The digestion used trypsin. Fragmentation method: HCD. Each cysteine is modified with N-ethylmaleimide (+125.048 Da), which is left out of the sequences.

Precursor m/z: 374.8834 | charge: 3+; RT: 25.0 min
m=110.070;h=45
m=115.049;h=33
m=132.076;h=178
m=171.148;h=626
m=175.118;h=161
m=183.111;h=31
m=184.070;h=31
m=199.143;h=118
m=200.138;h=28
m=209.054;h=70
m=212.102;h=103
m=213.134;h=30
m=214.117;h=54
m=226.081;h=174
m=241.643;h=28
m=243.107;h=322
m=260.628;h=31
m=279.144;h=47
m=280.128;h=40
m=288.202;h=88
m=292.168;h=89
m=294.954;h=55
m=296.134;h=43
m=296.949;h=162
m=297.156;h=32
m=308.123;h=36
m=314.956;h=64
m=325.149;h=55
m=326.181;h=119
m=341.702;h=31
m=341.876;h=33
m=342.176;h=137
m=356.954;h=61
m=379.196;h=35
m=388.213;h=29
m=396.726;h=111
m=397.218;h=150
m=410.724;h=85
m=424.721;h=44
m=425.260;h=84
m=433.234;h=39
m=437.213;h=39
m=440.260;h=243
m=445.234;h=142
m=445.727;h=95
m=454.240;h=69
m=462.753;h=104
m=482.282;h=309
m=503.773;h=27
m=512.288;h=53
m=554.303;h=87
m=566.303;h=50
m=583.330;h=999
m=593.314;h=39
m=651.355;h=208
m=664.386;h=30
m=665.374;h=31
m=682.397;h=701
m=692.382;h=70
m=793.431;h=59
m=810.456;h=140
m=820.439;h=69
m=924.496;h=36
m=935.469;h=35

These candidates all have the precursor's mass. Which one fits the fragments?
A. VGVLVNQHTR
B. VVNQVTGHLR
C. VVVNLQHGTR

B. b and y ions with a match: 2 for A, 15 for B and 5 for C.

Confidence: high
Explained peaks: 110.070 [immonium H], 171.148 [a2], 175.118 [y1], 199.143 [b2], 213.134 [y3++], 214.117 [int. VN], 241.643 [y4++], 243.107 [int. NQ], 288.202 [y2], 292.168 [y5++], 296.134 [int. TGH], 341.702 [y6++], 342.176 [int. VNQ], 396.726 [y7-H2O++], 397.218 [y7-NH3++], 425.260 [y3], 454.240 [y8-NH3++], 462.753 [y8++], 482.282 [y4], 503.773 [y9-NH3++], 512.288 [y9++], 566.303 [y5-NH3], 583.330 [y5], 664.386 [y6-H2O], 665.374 [y6-NH3], 682.397 [y6], 793.431 [y7-NH3], 810.456 [y7], 924.496 [y8]